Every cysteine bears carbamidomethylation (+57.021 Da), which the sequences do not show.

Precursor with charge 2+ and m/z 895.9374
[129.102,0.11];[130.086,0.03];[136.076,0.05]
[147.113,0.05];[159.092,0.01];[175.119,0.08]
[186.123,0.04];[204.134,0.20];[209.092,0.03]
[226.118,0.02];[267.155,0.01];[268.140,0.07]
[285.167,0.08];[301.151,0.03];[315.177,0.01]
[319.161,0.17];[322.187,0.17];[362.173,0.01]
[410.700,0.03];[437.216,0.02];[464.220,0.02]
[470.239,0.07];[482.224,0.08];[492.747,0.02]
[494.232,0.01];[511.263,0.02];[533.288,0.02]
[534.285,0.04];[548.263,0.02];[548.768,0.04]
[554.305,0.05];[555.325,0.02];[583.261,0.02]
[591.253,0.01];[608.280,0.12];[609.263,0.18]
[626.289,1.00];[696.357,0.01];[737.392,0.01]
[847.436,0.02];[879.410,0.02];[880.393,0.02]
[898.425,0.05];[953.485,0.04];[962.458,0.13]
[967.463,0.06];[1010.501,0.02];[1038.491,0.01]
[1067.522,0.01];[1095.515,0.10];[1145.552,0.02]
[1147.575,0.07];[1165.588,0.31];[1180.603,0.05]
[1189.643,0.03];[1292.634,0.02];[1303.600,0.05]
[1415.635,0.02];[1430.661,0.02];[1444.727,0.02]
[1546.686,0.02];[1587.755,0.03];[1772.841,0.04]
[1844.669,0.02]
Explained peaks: 147.113 (y1), 204.134 (y2), 319.161 (y3), 482.224 (y4), 696.357 (y6), 1165.588 (y10), 285.167 (b2), 511.263 (b4), 626.289 (b5), 410.700 (b7(2+)), 967.463 (b8), 1095.515 (b9), 548.263 (b9(2+)), 1587.755 (b13), 129.102 (y1-H2O), 130.086 (y1-NH3), 186.123 (y2-H2O), 301.151 (y3-H2O), 1147.575 (y10-H2O), 267.155 (b2-H2O), 268.140 (b2-NH3), 494.232 (b4-NH3), 608.280 (b5-H2O), 609.263 (b5-NH3), 1292.634 (b11-NH3), 1067.522 (a9), 470.239 (internal PPFQ), 136.076 (imm(Y))
Best hit: QRPEDPPFQITYN[+0.9840]GK, probability 0.99
Error: -1.8 ppm | Cleavages seen: 10 of 14

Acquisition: Source organism: Ovis aries. Cleaved with trypsin. Which instrument? Q Exactive.